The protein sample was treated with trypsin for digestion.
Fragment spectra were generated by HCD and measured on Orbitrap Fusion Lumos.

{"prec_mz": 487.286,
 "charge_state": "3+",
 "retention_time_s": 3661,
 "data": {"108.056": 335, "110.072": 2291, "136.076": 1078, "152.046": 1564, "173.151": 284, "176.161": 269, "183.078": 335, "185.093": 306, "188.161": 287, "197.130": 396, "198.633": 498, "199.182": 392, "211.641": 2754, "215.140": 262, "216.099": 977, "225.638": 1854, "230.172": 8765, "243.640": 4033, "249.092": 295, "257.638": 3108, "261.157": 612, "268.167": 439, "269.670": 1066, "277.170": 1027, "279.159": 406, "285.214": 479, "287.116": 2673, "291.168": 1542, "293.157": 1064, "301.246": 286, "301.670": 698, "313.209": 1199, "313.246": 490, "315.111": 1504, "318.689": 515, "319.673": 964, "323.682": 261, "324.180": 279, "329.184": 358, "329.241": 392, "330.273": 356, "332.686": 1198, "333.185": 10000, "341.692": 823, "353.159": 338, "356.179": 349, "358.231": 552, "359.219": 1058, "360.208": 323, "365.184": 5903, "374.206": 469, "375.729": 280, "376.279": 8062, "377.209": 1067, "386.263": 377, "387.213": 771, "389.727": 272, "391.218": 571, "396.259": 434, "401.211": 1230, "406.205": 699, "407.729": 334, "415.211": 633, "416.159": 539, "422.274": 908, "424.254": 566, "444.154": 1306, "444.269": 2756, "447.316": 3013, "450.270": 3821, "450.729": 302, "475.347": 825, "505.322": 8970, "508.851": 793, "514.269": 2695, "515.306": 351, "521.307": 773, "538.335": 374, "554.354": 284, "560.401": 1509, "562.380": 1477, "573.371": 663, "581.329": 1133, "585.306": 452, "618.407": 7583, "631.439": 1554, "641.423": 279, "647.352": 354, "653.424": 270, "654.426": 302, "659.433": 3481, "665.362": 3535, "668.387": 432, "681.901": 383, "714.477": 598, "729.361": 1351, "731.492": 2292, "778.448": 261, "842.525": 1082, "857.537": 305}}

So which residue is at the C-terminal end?
K, lysine.

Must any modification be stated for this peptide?
Yes. What should be reported: a TMT 6/10/11-plex tag on the N-terminus, deamidation on N2, oxidation on M5 and a TMT 6/10/11-plex tag on K9.

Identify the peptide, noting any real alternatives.
[+229.1629]-VN[+0.9840]HTM[+15.9949]ALAK[+229.1629]
Conf.: 99%

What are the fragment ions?
110.072 H immonium, 230.172 whole tag, 291.168 b3++, 301.246 a1+, 329.241 b1+, 332.686 b4-H2O++, 341.692 b4++, 376.279 y1+, 406.205 b5-H2O++, 415.211 b5++, 444.269 b2+, 447.316 y2+, 450.729 b6++, 560.401 y3+, 581.329 b3+, 631.439 y4+, 714.477 y5-CH4SO+

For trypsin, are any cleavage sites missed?
None present.

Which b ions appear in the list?
b1, b2, b3, b4, b5 and b6.